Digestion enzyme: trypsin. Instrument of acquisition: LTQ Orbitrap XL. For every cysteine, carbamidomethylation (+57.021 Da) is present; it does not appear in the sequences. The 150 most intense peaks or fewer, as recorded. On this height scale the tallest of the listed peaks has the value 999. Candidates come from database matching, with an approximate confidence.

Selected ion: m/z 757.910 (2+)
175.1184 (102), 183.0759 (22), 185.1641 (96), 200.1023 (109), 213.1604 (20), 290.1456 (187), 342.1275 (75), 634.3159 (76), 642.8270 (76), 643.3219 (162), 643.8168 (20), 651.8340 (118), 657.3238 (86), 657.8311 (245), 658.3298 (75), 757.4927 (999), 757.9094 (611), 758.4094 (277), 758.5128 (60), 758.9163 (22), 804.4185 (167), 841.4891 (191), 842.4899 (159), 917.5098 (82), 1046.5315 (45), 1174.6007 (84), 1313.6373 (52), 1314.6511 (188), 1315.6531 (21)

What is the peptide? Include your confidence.
VIQQELGLTKDDR (99%)

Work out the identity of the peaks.
175.1184: y1+; 185.1641: a2+; 213.1604: b2+; 290.1456: y2+; 634.3159: y5+; 642.8270: y11-H2O++; 643.3219: y11-NH3++; 651.8340: y11++; 757.9094: precursor++; 758.4094: precursor++ 13C; 758.9163: precursor++ 13C2; 804.4185: y7+; 917.5098: y8+; 1046.5315: y9+; 1174.6007: y10+